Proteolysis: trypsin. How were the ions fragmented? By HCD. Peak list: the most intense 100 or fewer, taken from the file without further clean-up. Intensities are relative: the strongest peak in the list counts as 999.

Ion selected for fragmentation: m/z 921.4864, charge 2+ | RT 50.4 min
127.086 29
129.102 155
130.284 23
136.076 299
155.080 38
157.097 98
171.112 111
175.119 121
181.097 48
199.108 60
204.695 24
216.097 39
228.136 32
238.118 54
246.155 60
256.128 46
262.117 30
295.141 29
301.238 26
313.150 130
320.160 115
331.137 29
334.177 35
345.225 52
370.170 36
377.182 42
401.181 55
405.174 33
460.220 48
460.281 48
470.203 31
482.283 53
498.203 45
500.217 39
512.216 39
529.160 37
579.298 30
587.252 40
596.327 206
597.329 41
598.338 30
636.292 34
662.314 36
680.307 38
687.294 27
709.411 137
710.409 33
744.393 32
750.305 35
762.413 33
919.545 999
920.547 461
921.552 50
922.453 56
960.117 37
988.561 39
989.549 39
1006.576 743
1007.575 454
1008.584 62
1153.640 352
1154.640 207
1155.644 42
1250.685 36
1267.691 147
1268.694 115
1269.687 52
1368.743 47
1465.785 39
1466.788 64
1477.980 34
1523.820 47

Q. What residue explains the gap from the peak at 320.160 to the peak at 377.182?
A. The two peaks differ by 57.022; this matches glycine (G), residue mass 57.021.

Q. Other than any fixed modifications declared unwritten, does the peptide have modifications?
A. Yes. The peptide carries the following: carbamylation on the N-terminus.

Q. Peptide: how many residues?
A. Its length is 16 residues.

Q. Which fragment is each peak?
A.
y1 +R 175.12
y2 +A 246.16
y3 +V 345.23
y4 +H 482.28
y5 +N 596.33
y6 +I 709.41
y8 +PI 919.55
y8^2+ 460.28
y9 +S 1006.58
y10 +F 1153.64
y11 +N 1267.69
y12 +T 1368.74
y13 +P 1465.79
b1 +[Carbamyl]-L 157.10
b2 +Y 320.16
b3 +G 377.18
y5-NH3 579.30
y9-H2O 988.56
y9-NH3 989.55
a1 129.10
int. GP-CO 127.09
int. GP 155.08
int. VA 171.11
int. PT-H2O 181.10
int. PT 199.11
int. TN 216.10
int. IN 228.14
int. GPT-H2O 238.12
int. GPT 256.13
int. NF 262.12
int. PTN-H2O 295.14
int. PTN 313.15
int. GPTN 370.17
int. PTNF 460.22
imm Y 136.08
y5 isotope 597.33
y6 isotope 710.41
y8 isotope 920.55
y8 2nd isotope 921.55
y9 isotope 1007.58
y9 2nd isotope 1008.58
y10 isotope 1154.64
y10 2nd isotope 1155.64
y11 isotope 1268.69
y11 2nd isotope 1269.69
y13 isotope 1466.79

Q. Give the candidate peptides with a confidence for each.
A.
- [Carbamyl]-LYGPTNFSPIINHVAR - 0.99

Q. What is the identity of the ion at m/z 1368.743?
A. It is y12 at m/z 1368.743: the last 12 residues (TNFSPIINHVAR), charge 1+.

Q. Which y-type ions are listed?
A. y1, y2, y3, y4, y5, y6, y8, y9, y10, y11, y12 and y13.

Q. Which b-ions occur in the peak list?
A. b1, b2 and b3.

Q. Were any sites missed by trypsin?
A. No missed cleavages.